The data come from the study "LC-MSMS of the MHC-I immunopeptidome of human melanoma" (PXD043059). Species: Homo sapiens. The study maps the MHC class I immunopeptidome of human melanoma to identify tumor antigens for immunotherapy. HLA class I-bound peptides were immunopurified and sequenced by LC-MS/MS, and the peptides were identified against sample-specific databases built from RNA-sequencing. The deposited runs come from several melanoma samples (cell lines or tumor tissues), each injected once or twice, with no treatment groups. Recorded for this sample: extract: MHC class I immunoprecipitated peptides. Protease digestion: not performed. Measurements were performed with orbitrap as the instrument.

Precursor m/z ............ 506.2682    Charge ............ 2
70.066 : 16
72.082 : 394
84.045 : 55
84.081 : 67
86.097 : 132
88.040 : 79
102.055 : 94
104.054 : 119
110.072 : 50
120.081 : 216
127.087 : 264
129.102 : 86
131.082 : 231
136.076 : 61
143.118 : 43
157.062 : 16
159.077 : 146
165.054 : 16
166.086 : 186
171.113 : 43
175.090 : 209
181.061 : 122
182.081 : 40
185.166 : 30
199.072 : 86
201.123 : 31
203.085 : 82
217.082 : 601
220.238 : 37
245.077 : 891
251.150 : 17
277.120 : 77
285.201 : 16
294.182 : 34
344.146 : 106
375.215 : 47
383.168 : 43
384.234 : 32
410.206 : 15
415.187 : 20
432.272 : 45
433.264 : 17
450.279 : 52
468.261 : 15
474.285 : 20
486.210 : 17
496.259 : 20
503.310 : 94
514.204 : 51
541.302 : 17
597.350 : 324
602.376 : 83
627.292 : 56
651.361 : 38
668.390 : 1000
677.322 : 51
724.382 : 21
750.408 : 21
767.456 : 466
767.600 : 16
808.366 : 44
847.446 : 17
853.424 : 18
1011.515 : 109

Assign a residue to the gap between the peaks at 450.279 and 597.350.
Gap 147.071: phenylalanine (F), residue mass 147.068.

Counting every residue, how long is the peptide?
8 residues long.

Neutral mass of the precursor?
The neutral mass is 1010.522 Da, from (m/z − 1.00728) × 2.

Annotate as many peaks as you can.
668.390 [y5] | 245.077 [b2] | 217.082 [a2] | 767.456 [y6] | 72.082 [immonium V] | 597.350 [y4] | 120.081 [immonium F] | 166.086 [y1] | 344.146 [b3] | 102.055 [immonium E] | 503.310 [int. AFRK] | 88.040 [a1] | 84.081 [immonium K-NH3] | 84.045 [immonium E-H2O] | 450.279 [y3] | 375.215 [int. AFR] | 432.272 [y3-H2O] | 143.118 [int. VA-CO] | 171.113 [int. VA] | 651.361 [y5-NH3] | 294.182 [y2] | 384.234 [y6^2+] | 415.187 [b4] | 474.285 [int. VAFR] | 285.201 [int. RK]

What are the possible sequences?
DEVAFRKF
How sure: confident, 99%

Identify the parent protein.
Small ribosomal subunit protein eS1 (RPS3A, P61247), residues 77 to 84.